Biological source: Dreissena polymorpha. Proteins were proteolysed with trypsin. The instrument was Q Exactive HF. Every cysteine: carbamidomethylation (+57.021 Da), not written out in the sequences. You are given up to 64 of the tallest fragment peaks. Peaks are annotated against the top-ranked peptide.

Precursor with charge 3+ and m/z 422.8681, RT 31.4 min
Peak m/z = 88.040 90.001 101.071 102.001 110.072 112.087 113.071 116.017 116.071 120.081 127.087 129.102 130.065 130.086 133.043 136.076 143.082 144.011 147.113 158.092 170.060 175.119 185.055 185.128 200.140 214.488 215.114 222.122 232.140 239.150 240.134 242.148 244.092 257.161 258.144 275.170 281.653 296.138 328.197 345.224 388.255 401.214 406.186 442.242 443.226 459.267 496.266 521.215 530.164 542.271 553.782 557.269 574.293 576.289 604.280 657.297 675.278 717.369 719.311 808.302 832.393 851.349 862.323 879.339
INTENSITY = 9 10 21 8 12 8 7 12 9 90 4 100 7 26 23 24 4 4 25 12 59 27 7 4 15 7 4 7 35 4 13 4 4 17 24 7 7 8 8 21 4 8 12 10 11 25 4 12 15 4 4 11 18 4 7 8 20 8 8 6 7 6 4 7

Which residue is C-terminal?
Residue: lysine (K).

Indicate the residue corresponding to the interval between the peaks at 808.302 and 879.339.
The match is alanine (A): gap 71.037, residue mass 71.037.

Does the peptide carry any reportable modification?
Modifications to report: none.

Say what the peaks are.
{"147.11": "y1 +K", "275.17": "y2 +Q", "388.26": "y3 +L", "496.27": "y8^2", "553.78": "y9^2 +D", "808.30": "b6", "879.34": "b7 +A", "129.10": "y1-H2O", "130.09": "y1-NH3", "257.16": "y2-H2O", "258.14": "y2-NH3", "530.16": "b4-NH3", "862.32": "b7-NH3", "133.04": "a1", "851.35": "a7", "88.04": "Imm-D", "101.07": "Imm-Q", "112.09": "Imm-R-NH3", "120.08": "Imm-F"}

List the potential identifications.
CDDRFNALQK (0.99)

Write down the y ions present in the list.
y1, y2, y3, y8 and y9.

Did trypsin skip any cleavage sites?
Total missed: 1 (after R4).

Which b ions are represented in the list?
b6 and b7.